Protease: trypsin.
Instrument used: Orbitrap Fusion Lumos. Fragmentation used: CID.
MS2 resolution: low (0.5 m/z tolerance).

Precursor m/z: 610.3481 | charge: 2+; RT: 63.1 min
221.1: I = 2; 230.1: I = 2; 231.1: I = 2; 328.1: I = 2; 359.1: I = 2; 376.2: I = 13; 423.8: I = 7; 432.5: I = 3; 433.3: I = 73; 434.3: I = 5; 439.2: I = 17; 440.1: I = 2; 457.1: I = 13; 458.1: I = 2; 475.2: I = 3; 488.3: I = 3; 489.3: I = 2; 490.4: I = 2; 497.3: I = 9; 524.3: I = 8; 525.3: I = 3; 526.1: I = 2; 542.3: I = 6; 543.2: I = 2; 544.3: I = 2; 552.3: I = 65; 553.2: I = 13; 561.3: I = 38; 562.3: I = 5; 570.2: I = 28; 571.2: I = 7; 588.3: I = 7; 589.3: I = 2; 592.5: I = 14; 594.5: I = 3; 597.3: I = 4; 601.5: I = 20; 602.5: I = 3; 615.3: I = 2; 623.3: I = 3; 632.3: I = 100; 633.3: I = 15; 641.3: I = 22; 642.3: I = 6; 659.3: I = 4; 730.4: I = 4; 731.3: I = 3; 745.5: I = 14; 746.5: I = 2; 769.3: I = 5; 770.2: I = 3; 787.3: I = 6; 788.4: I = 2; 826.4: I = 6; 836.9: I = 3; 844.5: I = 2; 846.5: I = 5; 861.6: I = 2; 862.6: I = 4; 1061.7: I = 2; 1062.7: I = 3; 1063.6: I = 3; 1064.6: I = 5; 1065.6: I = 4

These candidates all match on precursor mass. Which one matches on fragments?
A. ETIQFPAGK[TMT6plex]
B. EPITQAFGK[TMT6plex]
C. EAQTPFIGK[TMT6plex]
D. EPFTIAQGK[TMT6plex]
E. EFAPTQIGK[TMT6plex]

It is D, EPFTIAQGK[TMT6plex].

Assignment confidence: 0.99
Assigned peaks:
y1-17	359.1
y1	376.2
y6(2+)	423.8
y2	433.3
y2 M+1	434.3
b4-18	457.1
b4-18 M+1	458.1
b4	475.2
y7(2+)	497.3
y3-17	544.3
y3	561.3
y3 M+1	562.3
b5-18	570.2
b5-18 M+1	571.2
b5	588.3
b5 M+1	589.3
p-18(2+)	601.5
y4-17	615.3
y4	632.3
y4 M+1	633.3
b6-18	641.3
b6-18 M+1	642.3
b6	659.3
y5	745.5
y5 M+1	746.5
b7-18	769.3
b7	787.3
b7 M+1	788.4
b8-18	826.4
b8	844.5
y6	846.5